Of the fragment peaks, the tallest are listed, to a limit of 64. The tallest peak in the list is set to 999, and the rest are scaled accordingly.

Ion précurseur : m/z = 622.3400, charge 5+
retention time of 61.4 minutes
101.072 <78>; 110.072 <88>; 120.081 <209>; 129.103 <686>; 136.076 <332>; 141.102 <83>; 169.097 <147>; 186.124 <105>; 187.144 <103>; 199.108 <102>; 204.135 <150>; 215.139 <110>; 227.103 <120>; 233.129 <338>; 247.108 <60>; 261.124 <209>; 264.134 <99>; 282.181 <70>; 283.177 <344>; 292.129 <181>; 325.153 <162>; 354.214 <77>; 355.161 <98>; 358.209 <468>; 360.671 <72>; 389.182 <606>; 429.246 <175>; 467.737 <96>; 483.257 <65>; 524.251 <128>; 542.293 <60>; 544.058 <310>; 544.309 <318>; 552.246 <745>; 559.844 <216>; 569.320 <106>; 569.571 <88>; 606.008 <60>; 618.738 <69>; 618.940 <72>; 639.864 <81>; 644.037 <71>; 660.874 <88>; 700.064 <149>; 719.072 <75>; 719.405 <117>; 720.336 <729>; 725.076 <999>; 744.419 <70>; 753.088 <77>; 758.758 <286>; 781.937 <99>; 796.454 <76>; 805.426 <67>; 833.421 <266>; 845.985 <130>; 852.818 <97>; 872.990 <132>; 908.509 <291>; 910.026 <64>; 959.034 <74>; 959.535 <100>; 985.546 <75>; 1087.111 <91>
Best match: PYQYPALTPEQKKELSDIAHRIVAPGKG with an M+1 precursor
Conf.: 0.85
Not ruled out: something unlisted [0.15]
Elemental formula: C141H224N38O41
Neutral mass: 3106.664 Da (M+1 peak)
Stretches of unproven order: P1-Y2, P5-A6, P9-Q11, E14-L15, S16-D17, I18-V23, P25-G26, K27-G28
Identified fragments:
725.076 → y(20)^3
552.246 → b(4)
720.336 → b(6)
389.182 → b(3)
358.209 → y(4)
283.177 → int. PGK
233.129 → a(2)
136.076 → imm. Y
758.758 → y(21)^3
833.421 → b(7)
559.844 → y(11)^2
261.124 → b(2)
292.129 → int. YQ
429.246 → y(5)
204.135 → y(2)
169.097 → int. PA
845.985 → y(16)^2
524.251 → a(4)
227.103 → int. PE
215.139 → int. LT
186.124 → y(2)-H2O
187.144 → int. LT-CO
199.108 → int. TP
781.937 → y(15)^2
264.134 → int. YQ-CO
355.161 → int. PEQ
1087.111 → y(20)^2
660.874 → y(13)^2
110.072 → imm. H
141.102 → int. PA-CO
101.072 → imm. Q
354.214 → int. APGK
796.454 → y(22)^3
618.940 → precursor-NH3^5 isotope
282.181 → int. PAL
618.738 → precursor-NH3^5
805.426 → a(7)
483.257 → int. PEQK
910.026 → y(17)^2

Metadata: Taxonomy: Homo sapiens. Recorded for this sample: strain: HEK293; material: cells; method: SILAC labelling; fraction: 01. Method used for fragmentation: HCD.